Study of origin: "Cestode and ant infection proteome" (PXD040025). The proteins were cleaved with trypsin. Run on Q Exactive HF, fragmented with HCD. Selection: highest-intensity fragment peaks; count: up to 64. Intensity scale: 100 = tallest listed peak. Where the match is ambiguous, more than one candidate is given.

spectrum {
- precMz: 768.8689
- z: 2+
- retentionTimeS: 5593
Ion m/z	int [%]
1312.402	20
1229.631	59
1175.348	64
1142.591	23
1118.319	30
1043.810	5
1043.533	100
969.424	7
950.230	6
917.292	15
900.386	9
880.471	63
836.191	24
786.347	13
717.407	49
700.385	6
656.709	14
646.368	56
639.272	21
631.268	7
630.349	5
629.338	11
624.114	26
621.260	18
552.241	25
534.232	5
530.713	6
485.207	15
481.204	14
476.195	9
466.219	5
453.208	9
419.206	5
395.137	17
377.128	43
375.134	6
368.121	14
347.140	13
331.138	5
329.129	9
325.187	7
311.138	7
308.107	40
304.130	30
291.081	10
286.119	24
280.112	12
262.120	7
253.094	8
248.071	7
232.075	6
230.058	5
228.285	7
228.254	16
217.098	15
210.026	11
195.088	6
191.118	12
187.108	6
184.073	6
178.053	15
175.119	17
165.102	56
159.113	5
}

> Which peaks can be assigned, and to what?
175.12 is y(1) | 646.37 is y(5) | 717.41 is y(6) | 880.47 is y(7) | 1043.53 is y(8) | 1142.59 is y(9) | 1229.63 is y(10) | 308.11 is b(2) | 395.14 is b(3) | 419.21 is y(3)-NH3 | 629.34 is y(5)-NH3 | 700.39 is y(6)-NH3 | 377.13 is b(3)-H2O | 476.20 is b(4)-H2O | 280.11 is a(2) | 159.11 is internal SV-CO | 187.11 is internal SV | 230.06 is internal C[Carbamidomethyl]S-H2O | 248.07 is internal C[Carbamidomethyl]S | 262.12 is internal NF | 325.19 is internal PLN | 329.13 is internal C[Carbamidomethyl]SV-H2O | 347.14 is internal C[Carbamidomethyl]SV

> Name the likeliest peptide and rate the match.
{"FC[Carbamidomethyl]SVYYAPLNFR": "very strong"}

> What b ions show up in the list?
b2 and b3.